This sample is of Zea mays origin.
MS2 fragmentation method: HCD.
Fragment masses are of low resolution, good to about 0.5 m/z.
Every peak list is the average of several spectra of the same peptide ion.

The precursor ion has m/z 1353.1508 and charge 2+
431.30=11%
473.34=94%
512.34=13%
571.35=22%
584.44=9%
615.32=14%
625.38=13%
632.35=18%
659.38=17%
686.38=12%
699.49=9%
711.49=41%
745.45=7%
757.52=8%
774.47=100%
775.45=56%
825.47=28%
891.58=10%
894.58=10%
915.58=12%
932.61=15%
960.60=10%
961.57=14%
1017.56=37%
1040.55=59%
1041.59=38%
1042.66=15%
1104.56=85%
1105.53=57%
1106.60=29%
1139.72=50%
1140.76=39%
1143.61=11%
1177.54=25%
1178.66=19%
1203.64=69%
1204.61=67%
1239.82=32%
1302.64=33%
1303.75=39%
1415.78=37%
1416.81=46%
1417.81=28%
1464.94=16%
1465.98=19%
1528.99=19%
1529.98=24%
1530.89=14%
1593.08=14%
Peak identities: 473.34 = y(4), 774.47 = y(7), 960.60 = y(9), 1017.56 = y(10), 1104.56 = y(11), 1203.64 = y(12), 1302.64 = y(13), 1415.78 = y(14), 1528.99 = y(15), 659.38 = b(7), 1177.54 = b(12), 757.52 = y(7)-NH3, 571.35 = b(6)-NH3, 699.49 = y(6)-H2O or y(14)-H2O^2+, 775.45 = y(7) isotope, 1105.53 = y(11) isotope, 1178.66 = b(12) isotope
Putative peptide: NMITGAAQM[+15.9949]DGAILVVSGADGPM[+15.9949]PQTK, probability 80%; else NM[+15.9949]ITGAAQMDGAILVVSGADGPM[+15.9949]PQTK, probability 10%